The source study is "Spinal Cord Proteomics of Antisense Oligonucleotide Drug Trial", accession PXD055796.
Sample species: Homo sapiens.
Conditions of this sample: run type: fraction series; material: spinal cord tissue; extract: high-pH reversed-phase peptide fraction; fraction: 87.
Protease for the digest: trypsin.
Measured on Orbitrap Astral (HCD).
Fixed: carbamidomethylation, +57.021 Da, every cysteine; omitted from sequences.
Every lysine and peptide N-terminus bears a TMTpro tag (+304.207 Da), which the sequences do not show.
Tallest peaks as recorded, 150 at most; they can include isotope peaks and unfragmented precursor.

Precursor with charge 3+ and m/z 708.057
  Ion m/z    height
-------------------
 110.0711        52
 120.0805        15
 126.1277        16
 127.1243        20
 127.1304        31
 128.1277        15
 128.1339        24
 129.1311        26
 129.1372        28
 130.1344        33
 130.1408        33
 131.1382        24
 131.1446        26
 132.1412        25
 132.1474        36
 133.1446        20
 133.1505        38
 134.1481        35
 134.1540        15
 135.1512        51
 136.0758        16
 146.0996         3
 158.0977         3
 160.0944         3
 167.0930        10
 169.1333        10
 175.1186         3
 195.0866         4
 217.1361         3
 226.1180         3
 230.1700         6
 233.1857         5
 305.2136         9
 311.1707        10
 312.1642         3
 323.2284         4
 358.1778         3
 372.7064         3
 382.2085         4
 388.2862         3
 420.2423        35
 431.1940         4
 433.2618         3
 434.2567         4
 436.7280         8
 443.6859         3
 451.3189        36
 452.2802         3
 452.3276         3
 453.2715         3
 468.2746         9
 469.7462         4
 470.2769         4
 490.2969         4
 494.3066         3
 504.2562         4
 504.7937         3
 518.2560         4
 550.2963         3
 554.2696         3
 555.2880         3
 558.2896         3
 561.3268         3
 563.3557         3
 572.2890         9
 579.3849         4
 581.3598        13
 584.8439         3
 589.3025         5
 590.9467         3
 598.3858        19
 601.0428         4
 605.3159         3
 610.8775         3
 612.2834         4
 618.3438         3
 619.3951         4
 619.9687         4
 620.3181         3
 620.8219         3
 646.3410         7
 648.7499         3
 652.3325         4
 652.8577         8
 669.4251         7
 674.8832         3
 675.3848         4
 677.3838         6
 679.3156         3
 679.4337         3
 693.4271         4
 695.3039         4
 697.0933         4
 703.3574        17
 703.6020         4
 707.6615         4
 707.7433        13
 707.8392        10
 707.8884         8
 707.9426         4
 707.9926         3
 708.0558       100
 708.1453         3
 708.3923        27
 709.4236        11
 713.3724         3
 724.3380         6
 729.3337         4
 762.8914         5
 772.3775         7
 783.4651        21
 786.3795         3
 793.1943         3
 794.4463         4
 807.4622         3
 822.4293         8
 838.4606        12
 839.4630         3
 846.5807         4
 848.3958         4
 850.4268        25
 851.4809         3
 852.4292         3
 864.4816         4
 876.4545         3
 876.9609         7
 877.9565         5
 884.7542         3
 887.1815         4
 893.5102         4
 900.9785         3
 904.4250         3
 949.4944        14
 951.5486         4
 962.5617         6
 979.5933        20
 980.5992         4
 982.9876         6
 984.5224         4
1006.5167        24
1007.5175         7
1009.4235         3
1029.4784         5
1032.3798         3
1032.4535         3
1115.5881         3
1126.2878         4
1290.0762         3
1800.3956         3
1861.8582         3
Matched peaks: imm H 110.0711 | imm F 120.0805 | reporter 126.1277 | reporter 127.1243 | reporter 127.1304 | reporter 128.1277 | reporter 128.1339 | reporter 129.1311 | reporter 129.1372 | reporter 130.1344 | reporter 130.1408 | reporter 131.1382 | reporter 131.1446 | reporter 132.1412 | reporter 132.1474 | reporter 133.1446 | reporter 133.1505 | reporter 134.1481 | reporter 134.1540 | reporter 135.1512 | int GH-CO 167.0930 | int GH 195.0866 | whole tag 305.2136 | int PVN 311.1707 | int PVNA 382.2085 | b1+ 420.2423 | int PEGF 431.1940 | y5-NH3++ 433.2618 | y1+ 451.3189 | y6++ 490.2969 | b8++ 572.2890 | y2-NH3+ 581.3598 | y2+ 598.3858 | a3+ 618.3438 | b9++ 620.8219 | b3+ 646.3410 | y3+ 669.4251 | b4+ 703.3574 | prec+++ 708.0558 | prec+++ M+1 708.3923 | b12++ 762.8914 | y4+ 783.4651 | y12-H2O++ 794.4463 | a5+ 822.4293 | b5+ 850.4268 | b6+ 949.4944 | y6-NH3+ 962.5617 | y6+ 979.5933 | y6+ M+1 980.5992 | b7+ 1006.5167 | b7+ M+1 1007.5175
Likeliest peptide: DPEGFVGHPVNAFK
Confidence: 0.99
PTMs: only the fixed ones
Formula: C86[13C]14H150N20[15N]4O26
Monoisotopic mass: 2121.1504 Da
Matched intensity: 71%
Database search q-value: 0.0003
Protein match: Prolyl 4-hydroxylase subunit alpha-1 (P4HA1, P13674)
Residues: 73-86
Species: Homo sapiens
Observed mass: 2121.149 Da